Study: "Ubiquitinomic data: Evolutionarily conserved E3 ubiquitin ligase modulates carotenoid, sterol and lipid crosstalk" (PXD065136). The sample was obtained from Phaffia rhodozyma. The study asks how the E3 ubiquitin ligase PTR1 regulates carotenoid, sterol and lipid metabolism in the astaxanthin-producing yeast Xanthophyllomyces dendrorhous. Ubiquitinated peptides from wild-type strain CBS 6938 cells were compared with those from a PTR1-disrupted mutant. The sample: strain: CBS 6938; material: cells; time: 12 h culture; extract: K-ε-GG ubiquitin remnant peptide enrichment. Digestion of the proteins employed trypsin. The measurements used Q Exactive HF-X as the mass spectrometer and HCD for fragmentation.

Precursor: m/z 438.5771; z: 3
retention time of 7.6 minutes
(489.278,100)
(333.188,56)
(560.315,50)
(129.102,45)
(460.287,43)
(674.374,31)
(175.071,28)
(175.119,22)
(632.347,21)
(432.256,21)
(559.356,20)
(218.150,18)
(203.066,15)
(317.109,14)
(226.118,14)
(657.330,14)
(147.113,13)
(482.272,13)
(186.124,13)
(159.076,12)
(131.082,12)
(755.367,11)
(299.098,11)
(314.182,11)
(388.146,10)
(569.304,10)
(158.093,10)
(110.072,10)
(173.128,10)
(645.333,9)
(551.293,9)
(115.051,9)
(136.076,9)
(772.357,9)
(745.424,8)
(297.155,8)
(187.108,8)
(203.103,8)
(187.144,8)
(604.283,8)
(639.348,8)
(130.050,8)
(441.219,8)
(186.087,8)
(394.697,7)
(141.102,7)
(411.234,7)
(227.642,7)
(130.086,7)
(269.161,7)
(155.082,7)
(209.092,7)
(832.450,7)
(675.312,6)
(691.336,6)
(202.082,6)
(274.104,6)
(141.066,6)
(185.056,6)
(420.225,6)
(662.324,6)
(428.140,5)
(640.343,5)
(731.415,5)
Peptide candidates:
1) GKGPAASADVK(+114.04)AK | 99%
Modifications: a diglycine remnant of ubiquitin on K11
Molecular formula: C55H96N18O19
Theoretical neutral mass: 1312.7099 Da
Bonds covered: 9 of 12
Protein: 60s ribosomal protein l25 (A0A0F7SFU4)
Organism: Phaffia rhodozyma
Observed mass: 1312.709 Da
Fragment annotation: 147.113 -> y1, 218.150 -> y2, 460.287 -> y3, 559.356 -> y4, 745.424 -> y6, 832.450 -> y7, 186.124 -> b2, 411.234 -> b5, 482.272 -> b6, 569.304 -> b7, 640.343 -> b8, 755.367 -> b9, 129.102 -> y1-H2O, 130.086 -> y1-NH3, 226.118 -> b3-NH3, 551.293 -> b7-H2O, 274.104 -> internal SAD, 297.155 -> internal GPAA
Probable second peptide in the scan: DSNAGVGTR (2+, m/z 438.71): 175.119 -> y1, 203.066 -> b2, 317.109 -> b3, 333.188 -> y3, 388.146 -> b4, 432.256 -> y4, 489.278 -> y5, 560.315 -> y6